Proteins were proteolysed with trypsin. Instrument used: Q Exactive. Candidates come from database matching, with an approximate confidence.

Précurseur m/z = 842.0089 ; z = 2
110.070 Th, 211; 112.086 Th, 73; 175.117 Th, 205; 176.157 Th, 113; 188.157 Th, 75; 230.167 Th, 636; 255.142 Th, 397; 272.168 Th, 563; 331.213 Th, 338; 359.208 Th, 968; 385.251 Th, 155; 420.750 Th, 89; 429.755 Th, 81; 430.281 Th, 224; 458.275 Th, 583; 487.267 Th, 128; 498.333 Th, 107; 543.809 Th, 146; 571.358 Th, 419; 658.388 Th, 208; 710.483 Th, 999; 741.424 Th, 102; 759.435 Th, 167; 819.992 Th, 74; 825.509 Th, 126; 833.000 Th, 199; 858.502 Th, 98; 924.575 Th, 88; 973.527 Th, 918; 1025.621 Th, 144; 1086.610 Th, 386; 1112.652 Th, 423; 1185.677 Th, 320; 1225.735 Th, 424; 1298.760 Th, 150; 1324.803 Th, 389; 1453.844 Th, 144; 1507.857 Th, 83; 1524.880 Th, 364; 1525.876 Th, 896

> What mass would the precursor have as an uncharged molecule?
From (m/z − 1.00728) × 2 we get 1682.003 Da.

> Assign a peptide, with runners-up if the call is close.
{"[+229.1629]-EVLSTVDLVIIPR": "99%"}

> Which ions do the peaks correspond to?
mz,ion
112.086,imm R-NH3
175.117,y1
230.167,cleaved tag
255.142,y2-NH3
272.168,y2
331.213,a1
359.208,b1
385.251,y3
430.281,a2
458.275,b2
498.333,y4
571.358,b3
658.388,b4
710.483,y6
741.424,b5-H2O
759.435,b5
825.509,y7
833.000,parent-H2O^2
858.502,b6
924.575,y8
973.527,b7
1025.621,y9
1086.610,b8
1112.652,y10
1185.677,b9
1225.735,y11
1298.760,b10
1324.803,y12

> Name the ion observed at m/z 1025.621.
That peak, m/z 1025.621, is y9: the last 9 residues (TVDLVIIPR), charge 1+.